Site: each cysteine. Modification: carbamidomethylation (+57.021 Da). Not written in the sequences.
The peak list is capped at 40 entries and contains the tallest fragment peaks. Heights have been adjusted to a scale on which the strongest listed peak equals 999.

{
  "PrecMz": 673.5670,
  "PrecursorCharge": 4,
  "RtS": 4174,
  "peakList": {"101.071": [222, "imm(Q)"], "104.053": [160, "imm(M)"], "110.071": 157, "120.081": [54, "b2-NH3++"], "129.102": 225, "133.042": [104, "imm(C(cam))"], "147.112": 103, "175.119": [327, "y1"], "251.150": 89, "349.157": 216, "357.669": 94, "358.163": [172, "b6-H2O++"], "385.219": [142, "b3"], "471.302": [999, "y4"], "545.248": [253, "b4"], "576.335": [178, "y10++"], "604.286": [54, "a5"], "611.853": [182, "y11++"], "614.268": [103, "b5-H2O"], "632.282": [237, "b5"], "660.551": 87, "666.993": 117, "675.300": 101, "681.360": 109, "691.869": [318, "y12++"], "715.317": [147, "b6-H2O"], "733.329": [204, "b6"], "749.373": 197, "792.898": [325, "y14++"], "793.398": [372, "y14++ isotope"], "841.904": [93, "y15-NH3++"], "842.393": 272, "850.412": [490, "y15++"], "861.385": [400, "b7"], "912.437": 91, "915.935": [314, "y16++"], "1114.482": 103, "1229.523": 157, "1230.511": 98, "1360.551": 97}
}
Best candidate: RVECSTQMDSDCAAIQRPDPAKR (0.99)
Molecular formula: C106H179N37O39S3
Theoretical neutral mass: 2690.2323 Da
Intensity explained: 72%
Protein match: A disintegrin and metalloproteinase with thrombospondin motifs 12 (ADAMTS12, P58397)
Residues: 1337-1359
Species: Homo sapiens
Order taken from the database: R1-E3, S10-D11, A14-D19, P20-K22

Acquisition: The sample originates from Homo sapiens. Sample conditions: material: cell line; strain: OVCA433. The digest was prepared with trypsin. Ions fragmented via HCD.